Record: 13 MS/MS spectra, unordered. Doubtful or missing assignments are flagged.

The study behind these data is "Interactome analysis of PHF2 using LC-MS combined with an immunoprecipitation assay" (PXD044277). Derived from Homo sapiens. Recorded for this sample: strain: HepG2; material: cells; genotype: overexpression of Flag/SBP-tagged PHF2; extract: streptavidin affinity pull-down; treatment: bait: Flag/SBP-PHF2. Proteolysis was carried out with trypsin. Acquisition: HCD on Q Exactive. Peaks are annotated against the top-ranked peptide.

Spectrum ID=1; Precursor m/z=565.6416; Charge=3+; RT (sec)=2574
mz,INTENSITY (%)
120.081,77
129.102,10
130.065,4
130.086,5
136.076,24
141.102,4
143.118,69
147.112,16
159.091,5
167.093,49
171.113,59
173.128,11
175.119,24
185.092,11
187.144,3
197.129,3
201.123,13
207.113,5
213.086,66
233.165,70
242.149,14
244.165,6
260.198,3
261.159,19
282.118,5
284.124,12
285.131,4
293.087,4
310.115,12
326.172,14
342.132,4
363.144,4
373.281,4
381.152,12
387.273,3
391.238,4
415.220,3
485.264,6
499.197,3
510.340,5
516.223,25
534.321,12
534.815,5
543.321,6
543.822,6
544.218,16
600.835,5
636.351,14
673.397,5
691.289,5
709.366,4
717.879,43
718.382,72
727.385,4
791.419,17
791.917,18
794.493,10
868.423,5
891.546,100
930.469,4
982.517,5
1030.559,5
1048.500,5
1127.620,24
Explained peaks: y7 891.546, imm F 120.081, y11 2+ 13C 718.382, a2 233.165, y11 2+ 717.879, imm Y 136.076, y1 175.119, b2 261.159, y12 2+ 13C 791.917, y12 2+ 791.419, YADH[Carbamidomethyl] internal 544.218, y10 2+ 636.351, ADH[Carbamidomethyl] internal 381.152, y6 794.493, y8 2+ 13C 543.822, y8 2+ 543.321, y9 2+ 600.835, b8 1048.500, y11-NH3 2+ 709.366, y3 387.273
Match: LFYADH[Carbamidomethyl]PFIFLVR
ID confidence: 0.75

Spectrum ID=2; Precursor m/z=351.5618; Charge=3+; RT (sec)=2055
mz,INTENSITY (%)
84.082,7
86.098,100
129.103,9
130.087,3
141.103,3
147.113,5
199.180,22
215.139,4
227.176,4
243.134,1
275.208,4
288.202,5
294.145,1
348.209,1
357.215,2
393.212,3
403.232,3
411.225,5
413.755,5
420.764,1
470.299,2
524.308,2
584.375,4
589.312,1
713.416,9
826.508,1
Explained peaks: imm L/I 86.098, a2 199.180, y1-H2O 129.103, y6 713.416, imm K-NH3 84.082, y7 2+ 413.755, y1 147.113, y5 584.375, y2 275.208, b2 227.176, LE-CO internal 215.139, y1-NH3 130.087, y6 2+ 357.215, y8 2+ 470.299, y7 826.508, LE internal 243.134, y6-H2O 2+ 348.209
Match: LLLED[Dehydrated]LVKK
ID confidence: 0.85
Modified residues: dehydration on D5; Matched intensity: 88%

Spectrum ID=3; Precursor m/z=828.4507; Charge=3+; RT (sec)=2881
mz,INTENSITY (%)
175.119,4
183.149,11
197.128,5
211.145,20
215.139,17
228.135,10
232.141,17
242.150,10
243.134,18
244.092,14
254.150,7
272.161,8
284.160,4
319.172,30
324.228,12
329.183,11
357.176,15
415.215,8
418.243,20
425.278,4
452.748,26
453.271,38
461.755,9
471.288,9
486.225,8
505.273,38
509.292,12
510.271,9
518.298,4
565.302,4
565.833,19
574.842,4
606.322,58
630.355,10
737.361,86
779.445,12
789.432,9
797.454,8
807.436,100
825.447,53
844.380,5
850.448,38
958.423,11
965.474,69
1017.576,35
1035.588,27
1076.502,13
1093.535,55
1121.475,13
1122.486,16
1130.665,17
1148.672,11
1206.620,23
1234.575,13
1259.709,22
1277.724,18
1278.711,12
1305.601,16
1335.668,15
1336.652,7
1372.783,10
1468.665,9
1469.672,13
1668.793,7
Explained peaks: b7-H2O 807.436, y7 737.361, y9 965.474, y6 606.322, y10 1093.535, b7 825.447, PLLE internal 453.271, y8 850.448, y5 505.273, b9-H2O 1017.576, y3 319.172, b9 1035.588, b8-H2O 2+ 452.748, y11 1206.620, b11-H2O 1259.709, LP internal 211.145, y4 418.243, b10-H2O 2+ 565.833, b11 1277.724, LE internal 243.134, LE-CO internal 215.139, y2 232.141, b10-H2O 1130.665, y12 1335.668, LQD internal 357.176, QD internal 244.092, y10-NH3 1076.502, LPL internal 324.228, b9-H2O 2+ 509.292, LP-CO internal 183.149, b10 1148.672, LQ internal 242.150, b11-H2O 2+ 630.355, b12-H2O 1372.783, b8 2+ 461.755, b4-H2O 510.271, a7 797.454, ELQD internal 486.225, b9 2+ 518.298, b10 2+ 574.842, y1 175.119
Match: [Acetyl]-TLRDPSLPLLELQDIMTSVSGR
ID confidence: 0.60

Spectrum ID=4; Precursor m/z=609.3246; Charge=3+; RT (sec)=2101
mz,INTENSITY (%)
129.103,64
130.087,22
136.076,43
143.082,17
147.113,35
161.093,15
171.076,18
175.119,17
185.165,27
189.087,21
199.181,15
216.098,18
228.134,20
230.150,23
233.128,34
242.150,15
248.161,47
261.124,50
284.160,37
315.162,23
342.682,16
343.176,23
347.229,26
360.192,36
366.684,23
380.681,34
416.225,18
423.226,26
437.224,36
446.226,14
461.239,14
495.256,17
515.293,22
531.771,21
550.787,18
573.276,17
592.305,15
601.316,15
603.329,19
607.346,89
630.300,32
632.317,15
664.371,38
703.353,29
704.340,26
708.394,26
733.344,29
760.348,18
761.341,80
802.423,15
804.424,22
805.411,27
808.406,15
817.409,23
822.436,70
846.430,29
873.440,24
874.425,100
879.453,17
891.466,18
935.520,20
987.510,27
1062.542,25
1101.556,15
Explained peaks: b8-NH3 874.425, y5 607.346, b7-NH3 761.341, y7 822.436, y1-H2O 129.103, PY internal 261.124, y2 248.161, imm Y 136.076, PYV internal 360.192, b8-H2O 2+ 437.224, y1 147.113, PY-CO internal 233.128, b7-H2O 2+ 380.681, b6-NH3 630.300, b9-NH3 987.510, y7-NH3 805.411, y3 347.229, y6 708.394, b8-H2O 873.440, b6-H2O 2+ 315.162, y2-H2O 230.150, y1-NH3 130.087, y7-H2O 804.424, IN internal 228.134, y8 935.520, precursor-H2O 3+ 603.329, NT internal 216.098, b10-H2O 2+ 550.787, b5-NH3 573.276, b10-NH3 1101.556, b11-H2O 2+ 601.316, TPYV internal 461.239, b8 2+ 446.226
Match: QGPLH[Carbamidomethyl]GMLINTPYVTK
ID confidence: 0.35

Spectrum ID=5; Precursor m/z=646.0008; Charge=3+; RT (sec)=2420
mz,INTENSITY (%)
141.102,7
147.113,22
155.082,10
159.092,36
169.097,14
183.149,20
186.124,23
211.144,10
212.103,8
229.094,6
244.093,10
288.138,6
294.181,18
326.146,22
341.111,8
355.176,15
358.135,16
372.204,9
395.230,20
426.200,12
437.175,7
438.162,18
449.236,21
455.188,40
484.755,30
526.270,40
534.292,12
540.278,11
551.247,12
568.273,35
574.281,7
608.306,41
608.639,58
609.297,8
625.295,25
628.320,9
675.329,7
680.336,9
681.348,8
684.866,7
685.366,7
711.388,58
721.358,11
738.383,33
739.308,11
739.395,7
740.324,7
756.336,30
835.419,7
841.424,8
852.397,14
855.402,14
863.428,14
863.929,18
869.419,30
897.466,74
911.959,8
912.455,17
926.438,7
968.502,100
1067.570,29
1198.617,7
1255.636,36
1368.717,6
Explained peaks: precursor 2+ 968.502, y6 897.466, y16 3+ 13C 608.639, y5 711.388, y16 3+ 608.306, y4 526.270, PGGNE internal 455.188, y10 1255.636, imm W 159.092, b6 568.273, b8 738.383, y7 2+ 484.755, b9 869.419, y8 1067.570, PGGN internal 326.146, y1 147.113, y6 2+ 449.236, y3 395.230, a2 183.149, y15 2+ 13C 863.929, y2 294.181, y16 2+ 13C 912.455, GGNE internal 358.135, b9-NH3 852.397, y15 2+ 863.428, y8 2+ 534.292, b6-NH3 551.247, b8-NH3 721.358, a6 540.278, b2 211.144, PG internal 155.082, NE internal 244.093, y10 2+ 628.320, WK[Carbamidomethyl] internal 372.204, PGG internal 212.103, y16 2+ 911.959, a9 841.424, y11 2+ 13C 685.366, y9 1198.617, y11 2+ 684.866, AWK[Carbamidomethyl]M internal 574.281, GGN internal 229.094, y11 1368.717, GMV internal 288.138
Match: LPGGNEIGMVAWK[Carbamidomethyl]MTFK
ID confidence: 0.75

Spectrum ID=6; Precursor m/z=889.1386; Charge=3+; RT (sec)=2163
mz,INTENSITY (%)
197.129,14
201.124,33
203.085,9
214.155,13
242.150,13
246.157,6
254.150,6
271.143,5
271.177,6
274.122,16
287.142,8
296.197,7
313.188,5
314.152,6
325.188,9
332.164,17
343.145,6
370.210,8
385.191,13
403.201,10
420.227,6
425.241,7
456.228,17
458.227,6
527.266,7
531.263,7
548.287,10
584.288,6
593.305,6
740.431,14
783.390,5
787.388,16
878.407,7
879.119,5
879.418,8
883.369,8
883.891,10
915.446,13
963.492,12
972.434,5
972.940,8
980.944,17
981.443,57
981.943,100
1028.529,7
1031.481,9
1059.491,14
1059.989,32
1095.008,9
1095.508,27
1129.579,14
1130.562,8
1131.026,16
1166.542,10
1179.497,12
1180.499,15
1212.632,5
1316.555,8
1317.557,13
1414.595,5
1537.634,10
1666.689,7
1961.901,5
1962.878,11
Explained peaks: y7 787.388, y10 1129.579, b7 740.431, y7-H2O 2+ 385.191, a2 214.155, y8 915.446, b2 242.150, y17 2+ 963.492, b4 370.210, y9 1028.529, y2 246.157, y8 2+ 458.227, y5 593.305, b3 313.188, y22 2+ 1212.632
Match: [Carbamidomethyl]-IAAGEKIPLSQEEITLQGHAFEAR
ID confidence: 0.35

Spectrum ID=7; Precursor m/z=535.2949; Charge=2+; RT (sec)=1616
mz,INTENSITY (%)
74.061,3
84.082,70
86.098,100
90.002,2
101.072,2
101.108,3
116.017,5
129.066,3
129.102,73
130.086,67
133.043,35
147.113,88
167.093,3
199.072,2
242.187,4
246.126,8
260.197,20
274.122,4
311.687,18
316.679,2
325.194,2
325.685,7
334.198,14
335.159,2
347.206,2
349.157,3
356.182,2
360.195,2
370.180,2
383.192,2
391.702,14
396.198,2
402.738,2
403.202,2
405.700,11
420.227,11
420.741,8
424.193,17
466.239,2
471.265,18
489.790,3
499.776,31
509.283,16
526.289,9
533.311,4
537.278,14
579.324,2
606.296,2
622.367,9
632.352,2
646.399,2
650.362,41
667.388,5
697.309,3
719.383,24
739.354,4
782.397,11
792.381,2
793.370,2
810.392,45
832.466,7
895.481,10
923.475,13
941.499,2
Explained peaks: imm L/I 86.098, y1 147.113, y1-H2O 129.102, imm K-NH3 84.082, y1-NH3 130.086, b7 810.392, b6 650.362, imm C(cam) 133.043, y8 2+ 499.776, y2 260.197, y7 2+ 471.265, b4 424.193, a5 509.283, b5 537.278, b8 923.475, y3 420.227, a7 782.397, b7 2+ 405.700, a8 895.481, a6 622.367, precursor-H2O 2+ 526.289, y6 2+ 420.741, LC[Carbamidomethyl]-CO internal 246.126, b6 2+ 325.685, y4 533.311, LC[Carbamidomethyl] internal 274.122, y2-H2O 242.187, b2 129.066, imm T 74.061, imm K 101.108, y5 646.399, a4 396.198, b6-H2O 632.352, a2 101.072, b6-H2O 2+ 316.679, b7-H2O 792.381, y3-NH3 403.202, GTH[Carbamidomethyl]I internal 466.239
Match: AGTH[Carbamidomethyl]ILC[Carbamidomethyl]IK
ID confidence: 0.90
Modified residues: carbamidomethylation on H4 and carbamidomethylation on C7; Matched intensity: 86%

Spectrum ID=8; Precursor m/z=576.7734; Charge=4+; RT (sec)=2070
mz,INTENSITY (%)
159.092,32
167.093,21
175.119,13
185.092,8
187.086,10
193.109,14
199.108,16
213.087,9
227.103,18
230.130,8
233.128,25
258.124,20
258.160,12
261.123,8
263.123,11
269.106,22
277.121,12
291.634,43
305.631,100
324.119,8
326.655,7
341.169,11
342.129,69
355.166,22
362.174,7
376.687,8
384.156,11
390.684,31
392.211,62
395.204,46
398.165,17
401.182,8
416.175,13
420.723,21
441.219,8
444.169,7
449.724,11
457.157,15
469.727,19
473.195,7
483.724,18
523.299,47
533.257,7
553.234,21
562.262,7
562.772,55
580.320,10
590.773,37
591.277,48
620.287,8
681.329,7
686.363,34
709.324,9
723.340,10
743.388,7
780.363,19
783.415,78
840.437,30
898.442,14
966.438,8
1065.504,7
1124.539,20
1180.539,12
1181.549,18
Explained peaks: b4 2+ 305.631, y6 783.415, DPE internal 342.129, y6 2+ 392.211, y9 2+ 562.772, b9 2+ 13C 591.277, y4 523.299, y3 395.204, b9 2+ 590.773, y5 686.363, imm W 159.092, b6 2+ 390.684, PY-CO internal 233.128, b2 269.106, b5 2+ 355.166, y9 1124.539, AW internal 258.124, b6 780.363, b7 2+ 483.724, PE internal 227.103, b3-H2O 398.165, PE-CO internal 199.108, DPED internal 457.157, y7 898.442, y1 175.119, b3 416.175, b9 1180.539, y7 2+ 449.724, b5 709.324, DP internal 213.087, b7 966.438, DP-CO internal 185.092, AW-CO internal 230.130, PY internal 261.123, y10 2+ 620.287, WVD internal 401.182, DPE-H2O internal 324.119, a5 681.329, b8 1065.504, b8 2+ 533.257, MFH[Carbamidomethyl] internal 473.195
Match: HMFH[Carbamidomethyl]VAWVDPEDPYKGYR
ID confidence: 0.50

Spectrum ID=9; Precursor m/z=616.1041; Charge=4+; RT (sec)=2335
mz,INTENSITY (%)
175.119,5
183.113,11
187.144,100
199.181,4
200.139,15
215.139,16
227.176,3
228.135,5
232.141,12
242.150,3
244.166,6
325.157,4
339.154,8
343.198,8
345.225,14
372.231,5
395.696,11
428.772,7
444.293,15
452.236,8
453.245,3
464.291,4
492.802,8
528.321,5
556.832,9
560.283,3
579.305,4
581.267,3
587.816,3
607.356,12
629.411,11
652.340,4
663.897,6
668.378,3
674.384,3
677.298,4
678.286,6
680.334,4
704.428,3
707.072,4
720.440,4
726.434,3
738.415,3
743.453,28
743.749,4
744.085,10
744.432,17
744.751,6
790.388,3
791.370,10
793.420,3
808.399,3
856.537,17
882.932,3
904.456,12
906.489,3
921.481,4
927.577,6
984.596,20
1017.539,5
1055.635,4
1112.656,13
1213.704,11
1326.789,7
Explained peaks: a2 187.144, y6 743.453, y9 984.596, y7 856.537, b2 215.139, y4 444.293, QV-CO internal 200.139, y3 345.225, y11 1112.656, y12 2+ 607.356, y2 232.141, y12 1213.704, y5 629.411, b21 3+ 744.085, y11 2+ 556.832, y9 2+ 492.802, b3 343.198, y13 1326.789, y7 2+ 428.772, y13 2+ 663.897, y8 927.577, QV internal 228.135, y10 2+ 528.321, y1 175.119, y6 2+ 372.231, y10 1055.635, LI-CO internal 199.181, y20 3+ 707.072, y14 2+ 720.440, y8 2+ 464.291, LI internal 227.176, IQ internal 242.150
Match: TIQVENSHLILTGAGALNK[Carbamidomethyl]VLGR
ID confidence: 0.90
Modified residues: carbamidomethylation on K19; Matched intensity: 70%

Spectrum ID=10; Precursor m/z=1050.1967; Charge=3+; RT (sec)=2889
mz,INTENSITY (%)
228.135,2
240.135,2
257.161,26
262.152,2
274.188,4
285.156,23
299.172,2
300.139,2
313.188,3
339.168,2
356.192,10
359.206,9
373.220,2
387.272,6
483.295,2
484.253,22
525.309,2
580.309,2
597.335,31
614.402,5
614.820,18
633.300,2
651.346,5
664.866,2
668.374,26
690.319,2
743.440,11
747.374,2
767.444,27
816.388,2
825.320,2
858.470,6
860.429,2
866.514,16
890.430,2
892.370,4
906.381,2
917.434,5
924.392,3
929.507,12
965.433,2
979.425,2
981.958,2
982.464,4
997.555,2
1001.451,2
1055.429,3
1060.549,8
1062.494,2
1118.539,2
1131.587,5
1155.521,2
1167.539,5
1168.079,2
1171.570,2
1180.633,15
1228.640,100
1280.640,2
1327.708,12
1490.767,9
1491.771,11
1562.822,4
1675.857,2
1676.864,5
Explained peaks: y11 1228.640, b5 597.335, b7 767.444, b6 668.374, a2 257.161, b2 285.156, b4 484.253, y11 2+ 614.820, b8 866.514, y12 1327.708, y8 929.507, y13 13C 1491.771, y6 743.440, b3 356.192, y13 1490.767, y9 1060.549, y7 858.470, y3 387.272, y10 1131.587, b6-NH3 651.346, y5 614.402, y2 274.188, IAQ internal 313.188, y16 1675.857, b5-NH3 580.309, NI internal 228.135, b9 997.555, b3-NH3 339.168, PAM internal 300.139
Match: [Carbamidomethyl]-NIAQIAVVMGSC[Carbamidomethyl]TAGGAYVPAMADENIIVR
ID confidence: 0.75

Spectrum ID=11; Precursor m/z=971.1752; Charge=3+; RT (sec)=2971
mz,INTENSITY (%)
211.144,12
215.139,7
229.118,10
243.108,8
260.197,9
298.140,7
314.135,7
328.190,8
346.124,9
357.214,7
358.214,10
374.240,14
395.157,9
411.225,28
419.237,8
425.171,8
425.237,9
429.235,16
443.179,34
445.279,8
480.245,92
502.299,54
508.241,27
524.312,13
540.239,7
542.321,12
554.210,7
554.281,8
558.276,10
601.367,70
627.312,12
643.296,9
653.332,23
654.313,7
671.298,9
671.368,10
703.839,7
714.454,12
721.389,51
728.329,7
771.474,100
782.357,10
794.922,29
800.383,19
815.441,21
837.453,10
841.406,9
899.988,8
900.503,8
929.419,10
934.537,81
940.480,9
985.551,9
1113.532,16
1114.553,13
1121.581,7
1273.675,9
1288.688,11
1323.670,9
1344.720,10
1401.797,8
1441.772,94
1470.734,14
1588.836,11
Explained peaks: y8 771.474, y14 1441.772, y9 934.537, y6 601.367, y5 502.299, y14 2+ 721.389, EPSE internal 443.179, y15 2+ 794.922, b4-H2O 411.225, PAD[Dehydrated]EL internal 508.241, b4 429.235, b10 1113.532, b13 1470.734, y3 374.240, y10 2+ 524.312, b5 542.321, y7 714.454, PL internal 211.144, y15 1588.836, PLF internal 358.214, b6 671.368, b2 229.118, y13 1344.720, y12 1273.675, b12 1323.670, SEE internal 346.124, PAD[Dehydrated]E internal 395.157, y2 260.197, y4 445.279, b3 328.190, GAN internal 243.108, y17 2+ 899.988, y3-NH3 357.214, EPS internal 314.135, TI internal 215.139
Match: LDVTIEPSEEPLFPAD[Dehydrated]ELYGIVGANLK
ID confidence: 0.65
Other contenders: LDVTIEPSEEPLFPADE[Dehydrated]LYGIVGANLK (confidence 0.10)
The peaks do not settle the modification site.

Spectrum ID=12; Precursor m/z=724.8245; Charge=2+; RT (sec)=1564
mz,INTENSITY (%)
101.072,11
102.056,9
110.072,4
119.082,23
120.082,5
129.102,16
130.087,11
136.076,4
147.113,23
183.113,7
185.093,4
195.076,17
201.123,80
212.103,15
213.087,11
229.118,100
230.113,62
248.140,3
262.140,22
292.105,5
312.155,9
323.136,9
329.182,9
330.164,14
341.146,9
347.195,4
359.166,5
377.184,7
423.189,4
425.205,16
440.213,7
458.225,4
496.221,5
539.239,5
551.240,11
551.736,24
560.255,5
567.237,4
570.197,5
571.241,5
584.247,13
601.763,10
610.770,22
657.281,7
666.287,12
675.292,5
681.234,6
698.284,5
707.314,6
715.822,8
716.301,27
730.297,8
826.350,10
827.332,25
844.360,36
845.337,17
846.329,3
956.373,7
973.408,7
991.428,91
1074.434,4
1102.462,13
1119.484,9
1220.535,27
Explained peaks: b2 229.118, y8 991.428, a2 201.123, TQ internal 230.113, y7 844.360, y6 716.301, y10 1220.535, y7-NH3 827.332, y9-NH3 2+ 551.736, y1 147.113, y10 2+ 610.770, y2 262.140, y3 425.205, y1-H2O 129.102, TQ-H2O internal 212.103, b3 330.164, y9-NH3 1102.462, y11-H2O 2+ 666.287, y9-H2O 2+ 551.240, y1-NH3 130.087, imm Q 101.072, y10-H2O 2+ 601.763, y7-H2O 826.350, b3-H2O 312.155, imm E 102.056, y9 1119.484, precursor-H2O 2+ 715.822, b4-H2O 440.213, y8-H2O 973.408, TQF internal 377.184, y6-H2O 698.284, imm F 120.082, y8 2+ 496.221, y11 2+ 675.292, N[Ammonia-loss]GH internal 292.105, imm Y 136.076, imm H 110.072, b4 458.225
Match: VETQFQN[Ammonia-loss]GHYDK
ID confidence: 0.70

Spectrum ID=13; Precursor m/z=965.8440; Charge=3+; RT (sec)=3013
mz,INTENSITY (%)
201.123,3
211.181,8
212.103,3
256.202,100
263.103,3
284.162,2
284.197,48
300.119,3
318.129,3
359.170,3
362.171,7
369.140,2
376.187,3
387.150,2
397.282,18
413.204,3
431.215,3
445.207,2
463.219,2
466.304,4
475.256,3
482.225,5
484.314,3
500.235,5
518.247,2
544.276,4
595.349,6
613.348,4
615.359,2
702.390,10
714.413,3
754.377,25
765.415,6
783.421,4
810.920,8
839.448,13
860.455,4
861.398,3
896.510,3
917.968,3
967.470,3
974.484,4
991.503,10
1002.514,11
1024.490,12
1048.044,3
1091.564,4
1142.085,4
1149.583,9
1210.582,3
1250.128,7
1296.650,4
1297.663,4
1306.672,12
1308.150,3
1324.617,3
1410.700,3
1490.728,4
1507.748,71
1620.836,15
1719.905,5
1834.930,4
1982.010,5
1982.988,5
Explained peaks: a2 256.202, y12 1507.748, b2 284.197, y12 2+ 754.377, b3 397.282, y13 1620.836, y7 839.448, y22 2+ 1306.672, y8 1002.514, y6 702.390, y16 2+ 991.503, y9 1149.583, y13 2+ 810.920, FDV internal 362.171, y21 2+ 1250.128, b5-H2O 595.349, y16 1982.010, y14 1719.905, y19 2+ 1142.085, y18 2+ 1091.564, y15 1834.930, y12-NH3 1490.728, y22-H2O 2+ 1297.663, b7-H2O 783.421, y10 1296.650, b4-H2O 466.304, y14 2+ 860.455, y15 2+ 917.968, FD internal 263.103, b4 484.314, PNF internal 359.170, y11 1410.700, LSET internal 431.215, IFD internal 376.187, b8-H2O 896.510, y17 2+ 1048.044, SET-H2O internal 300.119, SET internal 318.129, LS internal 201.123, PN internal 212.103, IFDV internal 475.256, SIFD internal 463.219, y5 615.359
Match: [Carbamidomethyl]-LILSETSIFDVLPNFFYHSNQVVR
ID confidence: 0.70